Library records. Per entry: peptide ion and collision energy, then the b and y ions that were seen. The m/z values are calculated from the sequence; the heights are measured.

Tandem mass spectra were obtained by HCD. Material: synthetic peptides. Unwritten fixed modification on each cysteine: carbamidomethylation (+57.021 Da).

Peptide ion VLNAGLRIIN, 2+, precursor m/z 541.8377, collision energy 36
- 133.06 0.16 "y1"
- 213.16 0.30 "b2"
- 246.14 0.03 "y2"
- 327.20 0.12 "b3"
- 362.73 0.01 "b7(2+)"
- 398.24 0.03 "b4"
- 455.26 0.01 "b5"
- 515.33 0.08 "y4"
- 628.41 0.07 "y5"
- 685.44 0.47 "y6"
- 724.45 0.10 "b7"
- 756.47 0.40 "y7"
- 837.53 0.06 "b8"
- 870.52 1.00 "y8"
- 950.61 0.02 "b9"
- 983.60 0.12 "y9"

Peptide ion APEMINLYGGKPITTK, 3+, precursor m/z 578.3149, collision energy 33
- 147.11 0.25 "y1"
- 169.10 0.43 "b2"
- 248.16 0.18 "y2"
- 280.18 0.04 "y5(2+)"
- 298.14 0.27 "b3"
- 344.22 0.01 "y6(2+)"
- 349.21 0.24 "y3"
- 372.73 0.03 "y7(2+)"
- 401.25 0.19 "y8(2+)"
- 429.18 0.10 "b4"
- 482.78 0.33 "y9(2+)"
- 539.32 0.16 "y10(2+)"
- 542.26 0.07 "b5"
- 559.34 0.84 "y5"
- 596.34 0.42 "y11(2+)"
- 652.88 0.37 "y12(2+)"
- 656.31 0.15 "b6"
- 687.44 0.05 "y6"
- 692.87 0.01 "b13(2+)"
- 718.40 0.59 "y13(2+)"
- 744.46 0.16 "y7"
- 769.39 0.11 "b7"
- 782.92 0.53 "y14(2+)"
- 801.48 1.00 "y8"
- 831.45 0.13 "y15(2+)"
- 932.45 0.01 "b8"
- 964.55 0.58 "y9"
- 989.48 0.01 "b9"
- 1077.63 0.12 "y10"
- 1191.67 0.15 "y11"
- 1304.76 0.03 "y12"

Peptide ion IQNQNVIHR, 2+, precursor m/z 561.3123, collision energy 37
- 175.12 0.46 "y1"
- 242.15 0.37 "b2"
- 312.18 0.36 "y2"
- 356.19 0.12 "b3"
- 425.26 0.27 "y3"
- 524.33 0.16 "y4"
- 638.37 0.28 "y5"
- 766.43 0.26 "y6"
- 880.47 1.00 "y7"
- 1008.53 0.11 "y8"

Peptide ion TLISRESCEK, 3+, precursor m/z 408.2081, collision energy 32
- 147.11 0.32 "y1"
- 215.14 0.10 "b2"
- 276.16 0.06 "y2"
- 448.20 0.25 "y7(2+)"
- 504.74 1.00 "y8(2+)"
- 561.28 0.27 "y9(2+)"
- 895.39 0.07 "y7"

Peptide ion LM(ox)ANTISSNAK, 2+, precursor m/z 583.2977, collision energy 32
- 147.11 0.72 "y1"
- 218.15 0.85 "y2"
- 261.13 0.52 "b2"
- 332.16 0.15 "b3"
- 506.26 0.57 "y5"
- 619.34 0.29 "y6"
- 720.39 0.28 "y7"
- 834.43 0.29 "y8"
- 905.47 1.00 "y9"

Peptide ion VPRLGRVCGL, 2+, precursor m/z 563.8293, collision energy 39
- 132.10 0.35 "y1"
- 189.12 0.24 "y2"
- 197.13 0.14 "b2"
- 340.22 0.33 "b6(2+)"
- 349.15 0.23 "y3"
- 353.23 0.16 "b3"
- 389.76 0.05 "b7(2+)"
- 465.77 0.12 "y8(2+)"
- 498.28 0.10 "b9(2+)"
- 514.30 0.70 "y9(2+)"
- 661.35 0.51 "y6"
- 774.43 1.00 "y7"

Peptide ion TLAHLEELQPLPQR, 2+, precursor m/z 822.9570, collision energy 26
- 175.12 0.27 "y1"
- 400.23 0.53 "y3"
- 423.24 0.26 "b4"
- 610.37 0.96 "y5"
- 680.37 1.00 "y11(2+)"
- 715.89 0.32 "y12(2+)"
- 794.40 0.24 "b7"
- 907.49 0.26 "b8"
- 980.55 0.55 "y8"
- 1035.55 0.26 "b9"
- 1109.59 0.72 "y9"
- 1222.68 0.30 "y10"

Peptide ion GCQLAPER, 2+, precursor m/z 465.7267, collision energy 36
- 175.12 0.56 "y1"
- 218.06 0.42 "b2"
- 236.63 0.02 "y4(2+)"
- 304.16 0.05 "y2"
- 346.12 0.14 "b3"
- 401.21 0.81 "y3"
- 437.22 0.01 "y7(2+)"
- 459.20 0.03 "b4"
- 472.25 1.00 "y4"
- 585.34 0.86 "y5"
- 713.39 0.76 "y6"

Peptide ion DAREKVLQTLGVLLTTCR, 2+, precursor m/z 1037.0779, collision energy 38
- 175.12 0.35 "y1"
- 187.07 0.06 "b2"
- 335.15 0.07 "y2"
- 343.17 0.13 "b3"
- 436.20 0.04 "y3"
- 472.22 0.07 "b4"
- 537.24 0.08 "y4"
- 567.32 0.03 "y10(2+)"
- 600.31 0.08 "b5"
- 606.34 0.05 "b11(2+)"
- 650.33 0.06 "y5"
- 655.88 0.03 "b12(2+)"
- 699.38 0.06 "b6"
- 712.42 0.03 "b13(2+)"
- 763.41 0.09 "y6"
- 812.46 0.06 "b7"
- 919.50 0.13 "y8"
- 940.52 0.05 "b8"
- 944.05 0.04 "y16(2+)"
- 979.56 1.00 "y17(2+)"
- 1032.59 0.10 "y9"
- 1133.63 0.14 "y10"
- 1211.67 0.03 "b11"
- 1261.69 0.10 "y11"
- 1310.74 0.03 "b12"
- 1374.78 0.15 "y12"
- 1473.85 0.06 "y13"

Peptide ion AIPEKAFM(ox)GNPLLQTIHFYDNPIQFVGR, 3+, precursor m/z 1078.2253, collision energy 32
- 175.12 0.16 "y1"
- 185.13 0.19 "b2"
- 232.14 0.31 "y2"
- 282.18 0.06 "b3"
- 331.21 0.14 "y3"
- 478.28 0.26 "y4"
- 539.32 0.05 "b5"
- 606.34 0.18 "y5"
- 610.36 0.27 "b6"
- 699.88 0.03 "b13(2+)"
- 719.42 0.05 "y6"
- 746.87 0.72 "y12(2+)"
- 757.42 0.11 "b7"
- 814.43 0.03 "b15(2+)"
- 816.47 0.47 "y7"
- 853.94 0.08 "y14(2+)"
- 904.46 0.04 "b8"
- 917.97 0.09 "y15(2+)"
- 930.52 1.00 "y8"
- 939.50 0.06 "b17(2+)"
- 974.51 0.18 "y16(2+)"
- 1045.54 0.32 "y9"
- 1075.52 0.10 "b10"
- 1079.58 0.54 "y18(2+)"
- 1136.60 0.06 "y19(2+)"
- 1165.11 0.20 "y20(2+)"
- 1208.61 0.70 "y10"
- 1238.63 0.13 "y21(2+)"
- 1312.16 0.18 "y22(2+)"
- 1347.68 0.23 "y23(2+)"
- 1355.67 0.79 "y11"
- 1411.73 0.07 "y24(2+)"
- 1492.73 0.87 "y12"
- 1524.77 0.09 "y26(2+)"
- 1605.82 0.13 "y13"
- 1706.86 0.14 "y14"
- 1834.92 0.07 "y15"
- 1948.01 0.04 "y16"